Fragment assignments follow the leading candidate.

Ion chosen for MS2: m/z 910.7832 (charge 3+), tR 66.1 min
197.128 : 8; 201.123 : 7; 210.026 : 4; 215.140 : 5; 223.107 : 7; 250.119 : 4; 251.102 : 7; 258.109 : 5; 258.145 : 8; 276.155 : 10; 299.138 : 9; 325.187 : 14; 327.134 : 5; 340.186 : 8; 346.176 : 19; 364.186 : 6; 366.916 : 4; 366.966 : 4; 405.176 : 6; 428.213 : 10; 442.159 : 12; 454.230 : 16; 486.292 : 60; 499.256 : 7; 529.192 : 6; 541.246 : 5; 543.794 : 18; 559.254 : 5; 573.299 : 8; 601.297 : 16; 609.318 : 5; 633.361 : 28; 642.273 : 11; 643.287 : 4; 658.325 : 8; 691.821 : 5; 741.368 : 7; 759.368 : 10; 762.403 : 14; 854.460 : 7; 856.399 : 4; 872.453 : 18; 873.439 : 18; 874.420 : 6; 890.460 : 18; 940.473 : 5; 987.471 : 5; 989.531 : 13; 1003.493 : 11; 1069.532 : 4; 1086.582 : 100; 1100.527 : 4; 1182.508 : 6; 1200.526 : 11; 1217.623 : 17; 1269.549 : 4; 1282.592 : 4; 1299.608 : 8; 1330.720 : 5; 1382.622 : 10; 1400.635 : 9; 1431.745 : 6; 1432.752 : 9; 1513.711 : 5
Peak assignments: {"int. PV": 197.128, "b2+": 201.123, "int. TL": 215.140, "int. SY-CO": 223.107, "int. SY": 251.102, "int. QE": 258.109, "y2-H2O+": 258.145, "y2+": 276.155, "int. YY-CO": 299.138, "int. PVQ": 325.187, "int. YY": 327.134, "int. PIE": 340.186, "b3-H2O+": 346.176, "b3+": 364.186, "int. QEF": 405.176, "int. PDSK": 428.213, "int. YYD": 442.159, "int. PVQE": 454.230, "y4+": 486.292, "int. SYYD": 529.192, "y9++": 543.794, "int. PDSKM": 559.254, "int. PVQEF": 601.297, "y10++": 609.318, "y5+": 633.361, "b5+": 642.273, "int. PDSKMV": 658.325, "b12-H2O++": 691.821, "y6+": 762.403, "y7-H2O+": 872.453, "y7-NH3+": 873.439, "y7+": 890.460, "y8+": 989.531, "y9+": 1086.582, "b10-H2O+": 1182.508, "b10+": 1200.526, "y10+": 1217.623, "y11+": 1330.720, "b12-H2O+": 1382.622, "b12+": 1400.635, "y12+": 1431.745, "y12+ isotope": 1432.752, "b13+": 1513.711}
Top candidate: ISYYDPDSKMVTLMPVQEFPIEK 0.99
Modifications: none
Chemical formula: C125H192N26O38S2
Calculated mass: 2729.3332 Da
Share of listed intensity explained: 83%
Bonds covered: 14 of 22
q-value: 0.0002
Precursor neutral mass: 2729.328 Da

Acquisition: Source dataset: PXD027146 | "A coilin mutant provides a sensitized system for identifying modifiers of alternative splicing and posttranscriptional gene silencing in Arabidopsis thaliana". The biological source of the sample is Arabidopsis thaliana. Immunoprecipitation-mass spectrometry was used to find proteins that interact with coilin in Arabidopsis. Transgenic seedlings expressing epitope-tagged coilin (coilin-FLAG, FLAG-coilin or coilin-mRed) were used as bait, with anti-FLAG or RFP-trap pull-downs. The sample: strain: Col-0; material: seedlings; time: 2 weeks old. Peptides were generated by digestion with trypsin. These are HCD spectra acquired on Q Exactive.